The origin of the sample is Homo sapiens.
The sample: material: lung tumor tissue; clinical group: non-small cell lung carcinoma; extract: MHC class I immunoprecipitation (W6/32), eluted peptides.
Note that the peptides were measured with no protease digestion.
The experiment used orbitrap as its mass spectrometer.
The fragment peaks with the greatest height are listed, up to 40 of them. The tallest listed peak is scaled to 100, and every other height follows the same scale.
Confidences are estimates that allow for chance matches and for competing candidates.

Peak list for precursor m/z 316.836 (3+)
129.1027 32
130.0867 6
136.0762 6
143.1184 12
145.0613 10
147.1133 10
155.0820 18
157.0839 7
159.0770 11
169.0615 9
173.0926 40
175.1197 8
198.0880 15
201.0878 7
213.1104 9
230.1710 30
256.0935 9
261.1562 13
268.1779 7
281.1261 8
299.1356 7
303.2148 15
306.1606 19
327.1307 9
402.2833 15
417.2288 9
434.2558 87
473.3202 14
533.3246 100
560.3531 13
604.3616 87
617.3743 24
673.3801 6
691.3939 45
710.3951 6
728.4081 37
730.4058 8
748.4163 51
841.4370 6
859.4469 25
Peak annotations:
  306.1606 y2 +RM
  434.2558 y3 +K
  533.3246 y4 +V
  604.3616 y5 +A
  691.3939 y6 +S
  748.4163 y7 +G
  201.0878 b2 +AE
  417.2288 y3-NH3
  673.3801 y6-H2O
  730.4058 y7-H2O
  859.4469 y8-H2O
  327.1307 b4-H2O
  173.0926 a2
  145.0613 int. GS
  159.0770 int. SA
Putative IDs: {"AEGSAVKRM": 0.99}
Modifications: none
Chemical formula: C38H69N13O13S
Theoretical neutral mass: 947.4859 Da
Share of listed intensity explained: 60%
Bond coverage: 6 of 8
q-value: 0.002
Taxon: Homo sapiens
Observed mass: 947.486 Da
Stretches of unproven order: A1-E2, R8-M9